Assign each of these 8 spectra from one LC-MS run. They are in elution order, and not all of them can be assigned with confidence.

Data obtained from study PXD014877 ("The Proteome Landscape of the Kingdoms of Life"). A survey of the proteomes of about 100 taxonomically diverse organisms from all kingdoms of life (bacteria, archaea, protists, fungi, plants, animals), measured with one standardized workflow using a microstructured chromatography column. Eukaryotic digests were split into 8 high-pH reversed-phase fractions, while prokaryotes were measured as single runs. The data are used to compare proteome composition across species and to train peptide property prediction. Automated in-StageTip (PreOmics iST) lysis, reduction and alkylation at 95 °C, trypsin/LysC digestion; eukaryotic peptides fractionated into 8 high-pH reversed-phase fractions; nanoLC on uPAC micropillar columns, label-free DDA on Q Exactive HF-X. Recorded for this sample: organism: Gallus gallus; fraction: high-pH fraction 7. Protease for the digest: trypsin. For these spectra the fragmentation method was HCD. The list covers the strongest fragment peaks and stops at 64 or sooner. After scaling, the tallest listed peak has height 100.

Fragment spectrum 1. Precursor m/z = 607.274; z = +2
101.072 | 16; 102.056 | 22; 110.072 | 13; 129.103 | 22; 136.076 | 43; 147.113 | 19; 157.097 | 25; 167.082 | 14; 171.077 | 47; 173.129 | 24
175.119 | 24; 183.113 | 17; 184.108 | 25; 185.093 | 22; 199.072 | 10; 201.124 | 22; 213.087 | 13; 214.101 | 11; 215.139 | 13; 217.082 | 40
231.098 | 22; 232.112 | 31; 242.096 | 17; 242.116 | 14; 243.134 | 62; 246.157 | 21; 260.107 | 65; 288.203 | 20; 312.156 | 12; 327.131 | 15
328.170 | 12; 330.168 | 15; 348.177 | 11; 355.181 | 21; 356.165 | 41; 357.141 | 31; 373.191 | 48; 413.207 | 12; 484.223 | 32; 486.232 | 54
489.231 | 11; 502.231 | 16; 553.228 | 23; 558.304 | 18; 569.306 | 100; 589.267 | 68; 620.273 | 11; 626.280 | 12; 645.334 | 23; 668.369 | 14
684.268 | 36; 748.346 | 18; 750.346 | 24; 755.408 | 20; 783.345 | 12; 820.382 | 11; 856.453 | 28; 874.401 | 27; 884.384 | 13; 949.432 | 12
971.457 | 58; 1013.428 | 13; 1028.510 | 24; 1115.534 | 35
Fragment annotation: {"y1 +K": 147.113, "y5": 553.228, "y6 +M": 684.268, "y7 +V": 783.345, "y8 +T": 884.384, "y9 +E": 1013.428, "b2 +VT": 201.124, "b3 +E": 330.168, "y1-H2O": 129.103, "y5-CH4SO": 489.231, "y6-CH4SO": 620.273, "y8-CH4SO": 820.382, "y9-CH4SO": 949.432, "b2-H2O": 183.113, "b3-H2O": 312.156, "b4-H2O": 413.207, "a2": 173.129, "immonium E": 102.056}
Likeliest peptide: VTETVMN[+0.9840]GSM[+15.9949]K
Confidence in the match: likely

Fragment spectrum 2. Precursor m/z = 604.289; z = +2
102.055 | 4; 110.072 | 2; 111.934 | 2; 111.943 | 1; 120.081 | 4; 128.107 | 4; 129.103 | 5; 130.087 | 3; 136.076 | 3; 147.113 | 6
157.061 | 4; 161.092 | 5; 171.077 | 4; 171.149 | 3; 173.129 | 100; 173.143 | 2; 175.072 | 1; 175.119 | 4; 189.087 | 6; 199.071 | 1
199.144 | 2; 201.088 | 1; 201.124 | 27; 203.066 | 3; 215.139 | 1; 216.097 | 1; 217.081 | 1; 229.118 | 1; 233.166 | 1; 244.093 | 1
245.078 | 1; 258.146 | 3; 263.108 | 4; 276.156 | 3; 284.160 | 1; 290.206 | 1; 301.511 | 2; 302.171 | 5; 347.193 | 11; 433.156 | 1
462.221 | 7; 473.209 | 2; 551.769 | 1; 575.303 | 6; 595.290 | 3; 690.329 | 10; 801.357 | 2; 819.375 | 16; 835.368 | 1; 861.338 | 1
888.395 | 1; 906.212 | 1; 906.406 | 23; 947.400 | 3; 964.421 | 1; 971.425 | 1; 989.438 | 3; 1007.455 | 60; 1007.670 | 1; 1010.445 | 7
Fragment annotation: {"y1 +K": 147.113, "y2 +E": 276.156, "y3 +A": 347.193, "y4 +D": 462.221, "y5 +L": 575.303, "y6 +D": 690.329, "y7 +E": 819.375, "y8 +S": 906.406, "y9 +T": 1007.455, "b2 +SI": 201.124, "b3 +T": 302.171, "y1-H2O": 129.103, "y1-NH3": 130.087, "y2-H2O": 258.146, "y7-H2O": 801.357, "y8-H2O": 888.395, "y9-H2O": 989.438, "y10-H2O^2": 551.769, "b3-H2O": 284.160, "a2": 173.129, "precursor-H2O^2": 595.290, "int(TS-CO)": 161.092, "int(TS-H2O)": 171.077, "int(TS)": 189.087, "int(SE-H2O)": 199.071, "int(AE)": 201.088, "int(IT)": 215.139, "int(SE)": 217.081, "int(DL)": 229.118, "int(ED)": 245.078, "int(TSED)": 433.156, "immonium E": 102.055}
Likeliest peptide: SITSEDLDAEK
Confidence in the match: near certain

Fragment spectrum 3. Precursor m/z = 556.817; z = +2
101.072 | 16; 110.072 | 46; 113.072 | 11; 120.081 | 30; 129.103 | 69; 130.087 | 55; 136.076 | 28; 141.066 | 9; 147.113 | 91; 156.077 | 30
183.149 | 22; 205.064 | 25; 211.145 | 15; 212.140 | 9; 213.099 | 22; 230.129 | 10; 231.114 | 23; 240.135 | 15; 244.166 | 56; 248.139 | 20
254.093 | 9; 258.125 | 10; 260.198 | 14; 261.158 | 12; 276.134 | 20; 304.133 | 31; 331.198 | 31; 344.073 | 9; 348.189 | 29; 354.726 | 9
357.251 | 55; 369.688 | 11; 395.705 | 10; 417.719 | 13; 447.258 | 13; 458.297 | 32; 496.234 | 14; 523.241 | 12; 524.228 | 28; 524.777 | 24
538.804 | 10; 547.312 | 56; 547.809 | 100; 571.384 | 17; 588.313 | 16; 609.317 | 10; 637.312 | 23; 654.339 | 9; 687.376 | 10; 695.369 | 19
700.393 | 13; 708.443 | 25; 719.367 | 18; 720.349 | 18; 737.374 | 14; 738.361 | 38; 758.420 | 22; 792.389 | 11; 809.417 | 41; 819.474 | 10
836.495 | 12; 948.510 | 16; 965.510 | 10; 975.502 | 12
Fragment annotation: {"y1 +K": 147.113, "y2 +I": 260.198, "y3 +P": 357.251, "y4 +T": 458.297, "y5 +L": 571.384, "y6 +H": 708.443, "y6^2": 354.726, "y7 +Q": 836.495, "b2 +QF": 276.134, "b5 +QHL": 654.339, "b8 +TPI": 965.510, "y1-H2O": 129.103, "y1-NH3": 130.087, "y7-NH3": 819.474, "b2-H2O": 258.125, "b4-H2O": 523.241, "b4-NH3": 524.228, "b5-NH3": 637.312, "b6-H2O": 737.374, "b6-NH3": 738.361, "b6-NH3^2": 369.688, "b7-H2O^2": 417.719, "b8-NH3": 948.510, "a1": 101.072, "a2": 248.139, "precursor-H2O^2": 547.312, "precursor-NH3^2": 547.809, "int(PI-CO)": 183.149, "int(PI)": 211.145, "immonium H": 110.072, "immonium F": 120.081}
Likeliest peptide: QFQHLTPIK selected as M+1
Confidence in the match: near certain

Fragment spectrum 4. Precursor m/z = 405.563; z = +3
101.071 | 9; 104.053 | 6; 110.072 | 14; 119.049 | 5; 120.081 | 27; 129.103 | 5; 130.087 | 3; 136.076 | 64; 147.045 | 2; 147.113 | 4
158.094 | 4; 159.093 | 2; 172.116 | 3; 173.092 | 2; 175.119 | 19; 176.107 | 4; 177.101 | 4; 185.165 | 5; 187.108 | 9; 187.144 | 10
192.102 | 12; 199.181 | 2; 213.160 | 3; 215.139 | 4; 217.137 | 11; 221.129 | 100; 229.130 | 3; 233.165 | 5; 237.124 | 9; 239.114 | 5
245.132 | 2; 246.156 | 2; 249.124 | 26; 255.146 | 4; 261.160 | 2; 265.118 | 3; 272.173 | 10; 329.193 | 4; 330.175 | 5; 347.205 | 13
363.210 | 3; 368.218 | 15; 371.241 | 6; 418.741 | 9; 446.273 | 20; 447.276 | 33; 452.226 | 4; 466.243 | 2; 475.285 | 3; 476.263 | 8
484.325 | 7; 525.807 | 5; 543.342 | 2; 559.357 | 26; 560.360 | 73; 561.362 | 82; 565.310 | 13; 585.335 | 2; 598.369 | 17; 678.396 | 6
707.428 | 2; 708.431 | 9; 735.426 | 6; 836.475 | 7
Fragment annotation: {"y1 +R": 175.119, "y2 +P": 272.173, "y3 +V": 371.241, "y4 +I": 484.325, "y5 +N": 598.369, "y6 +H": 735.426, "y6^2": 368.218, "y7 +T": 836.475, "y7^2": 418.741, "y8^2 +L": 475.285, "y9^2 +T": 525.807, "b2 +YT": 265.118, "y1-NH3": 158.094, "y2-NH3": 255.146, "a2": 237.124, "int(LTHN)": 466.243, "immonium H": 110.072, "immonium Y": 136.076}
Likeliest peptide: YTLTHNIVPR selected as M+1
Confidence in the match: near certain

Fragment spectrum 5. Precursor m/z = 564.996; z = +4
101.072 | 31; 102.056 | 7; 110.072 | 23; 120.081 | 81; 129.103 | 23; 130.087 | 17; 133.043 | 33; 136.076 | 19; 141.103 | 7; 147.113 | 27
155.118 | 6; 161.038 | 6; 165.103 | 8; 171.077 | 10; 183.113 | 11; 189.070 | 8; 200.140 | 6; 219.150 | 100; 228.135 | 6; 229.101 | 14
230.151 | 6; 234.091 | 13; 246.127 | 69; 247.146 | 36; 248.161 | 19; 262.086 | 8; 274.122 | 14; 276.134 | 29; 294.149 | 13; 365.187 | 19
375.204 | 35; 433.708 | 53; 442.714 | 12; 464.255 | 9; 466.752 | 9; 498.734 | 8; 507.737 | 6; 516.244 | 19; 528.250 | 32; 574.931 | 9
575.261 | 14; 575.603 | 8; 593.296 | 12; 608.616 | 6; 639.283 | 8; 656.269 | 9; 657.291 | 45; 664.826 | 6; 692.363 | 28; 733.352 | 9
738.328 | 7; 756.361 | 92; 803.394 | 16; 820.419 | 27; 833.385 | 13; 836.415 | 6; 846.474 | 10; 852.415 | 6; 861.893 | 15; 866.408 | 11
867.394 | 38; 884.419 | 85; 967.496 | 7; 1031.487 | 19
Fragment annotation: {"y1 +K": 147.113, "y2 +T": 248.161, "y6": 833.385, "y11^2": 664.826, "y12^2 +H": 733.352, "y14^2 +PC[+57.0215]": 861.893, "y14^3": 574.931, "y15^3 +T": 608.616, "b2 +C[+57.0215]L": 274.122, "y1-H2O": 129.103, "y1-NH3": 130.087, "y2-H2O": 230.151, "a1": 133.043, "a2": 246.127, "immonium H": 110.072, "immonium Y": 136.076, "y14^3+i": 575.261}
Likeliest peptide: C[+57.0215]LC[+57.0215]TPC[+57.0215]HTSGHIC[+57.0215]YYVTK
Confidence in the match: very likely

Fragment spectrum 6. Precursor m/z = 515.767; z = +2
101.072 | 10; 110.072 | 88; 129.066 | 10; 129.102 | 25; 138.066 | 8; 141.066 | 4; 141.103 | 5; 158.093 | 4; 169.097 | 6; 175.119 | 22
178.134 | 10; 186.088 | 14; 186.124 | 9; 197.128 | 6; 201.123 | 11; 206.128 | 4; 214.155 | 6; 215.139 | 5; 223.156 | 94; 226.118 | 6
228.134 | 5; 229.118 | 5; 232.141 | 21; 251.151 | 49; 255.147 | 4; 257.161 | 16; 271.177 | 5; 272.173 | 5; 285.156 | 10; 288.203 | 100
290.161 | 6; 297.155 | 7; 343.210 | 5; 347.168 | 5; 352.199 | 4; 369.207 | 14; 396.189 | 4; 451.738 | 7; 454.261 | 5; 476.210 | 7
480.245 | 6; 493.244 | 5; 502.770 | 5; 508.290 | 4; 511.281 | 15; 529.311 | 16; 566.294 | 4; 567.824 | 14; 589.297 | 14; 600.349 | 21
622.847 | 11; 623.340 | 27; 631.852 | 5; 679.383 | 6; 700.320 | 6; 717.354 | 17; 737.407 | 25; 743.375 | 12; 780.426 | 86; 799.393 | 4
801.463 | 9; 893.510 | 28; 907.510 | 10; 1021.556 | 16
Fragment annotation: {"y1 +R": 175.119, "y2 +G": 232.141, "y3 +D": 347.168, "y4 +E": 476.210, "y5 +L": 589.297, "y6 +Q": 717.354, "y8^2 +GK": 451.738, "b2 +QG": 186.088, "b7": 799.393, "y6-NH3": 700.320, "b3-NH3": 297.155, "a1": 101.072, "a2": 158.093}
Likeliest peptide: QGKQLEDGR
Confidence in the match: very likely

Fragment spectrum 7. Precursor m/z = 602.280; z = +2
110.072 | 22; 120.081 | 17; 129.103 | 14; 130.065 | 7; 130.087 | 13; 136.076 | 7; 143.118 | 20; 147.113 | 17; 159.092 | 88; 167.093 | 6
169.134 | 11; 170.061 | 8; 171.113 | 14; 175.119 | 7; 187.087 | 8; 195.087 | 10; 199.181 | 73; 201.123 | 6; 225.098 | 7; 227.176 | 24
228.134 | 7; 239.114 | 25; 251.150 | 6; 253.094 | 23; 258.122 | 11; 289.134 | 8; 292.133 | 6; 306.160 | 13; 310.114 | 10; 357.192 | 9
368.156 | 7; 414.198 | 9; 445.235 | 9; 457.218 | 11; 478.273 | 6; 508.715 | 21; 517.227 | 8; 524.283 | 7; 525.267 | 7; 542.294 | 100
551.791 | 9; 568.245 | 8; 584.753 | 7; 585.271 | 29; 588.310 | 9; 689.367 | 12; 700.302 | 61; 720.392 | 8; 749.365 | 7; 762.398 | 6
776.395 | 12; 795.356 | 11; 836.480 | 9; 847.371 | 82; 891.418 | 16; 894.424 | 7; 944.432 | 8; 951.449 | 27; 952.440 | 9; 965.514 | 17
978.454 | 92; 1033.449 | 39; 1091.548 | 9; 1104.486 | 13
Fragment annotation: {"y1 +R": 175.119, "y4 +QN[-17.0265]G": 457.218, "y5 +Q": 585.271, "y6 +D": 700.302, "y7 +F": 847.371, "y8 +W": 1033.449, "y8^2": 517.227, "y9 +A": 1104.486, "b2 +VA": 171.113, "b3 +W": 357.192, "y5-NH3": 568.245, "y8-NH3^2": 508.715, "a2": 143.118, "immonium F": 120.081, "immonium W": 159.092}
Likeliest peptide: VAWFDQQN[-17.0265]GR
Confidence in the match: toss-up
Lower-ranked matches: VAWFDQQ[-17.0265]NGR (long shot); VAWFDQ[-17.0265]QNGR (long shot)
The peaks do not settle the modification site.

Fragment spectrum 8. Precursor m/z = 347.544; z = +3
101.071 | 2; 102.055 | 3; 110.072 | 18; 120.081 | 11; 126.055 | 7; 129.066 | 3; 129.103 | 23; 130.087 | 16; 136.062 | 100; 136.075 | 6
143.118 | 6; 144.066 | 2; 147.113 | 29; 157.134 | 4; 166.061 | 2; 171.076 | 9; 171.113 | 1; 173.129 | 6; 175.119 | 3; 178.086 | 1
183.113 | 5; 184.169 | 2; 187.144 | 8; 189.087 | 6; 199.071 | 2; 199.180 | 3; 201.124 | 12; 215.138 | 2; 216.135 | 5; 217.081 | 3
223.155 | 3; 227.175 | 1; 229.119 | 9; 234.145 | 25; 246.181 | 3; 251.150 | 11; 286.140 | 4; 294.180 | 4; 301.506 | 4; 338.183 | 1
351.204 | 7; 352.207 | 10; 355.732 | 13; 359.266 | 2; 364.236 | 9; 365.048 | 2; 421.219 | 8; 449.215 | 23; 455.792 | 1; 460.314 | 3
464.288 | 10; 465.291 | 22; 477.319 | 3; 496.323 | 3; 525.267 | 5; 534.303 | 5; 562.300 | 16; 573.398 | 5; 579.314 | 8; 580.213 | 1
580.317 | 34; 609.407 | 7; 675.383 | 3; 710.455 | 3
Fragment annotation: {"y1 +K": 147.113, "y2 +V": 246.181, "y3 +L": 359.266, "y4 +H": 496.323, "y5 +L": 609.407, "b2 +TD": 217.081, "y1-H2O": 129.103, "y1-NH3": 130.087, "b2-H2O": 199.071, "a2": 189.087, "immonium H": 110.072}
Likeliest peptide: TDTILHLVK selected as M+1
Confidence in the match: likely
Lower-ranked matches: TDITLHLVK selected as M+1 (long shot); ESIHLLLSK selected as M+1 (long shot)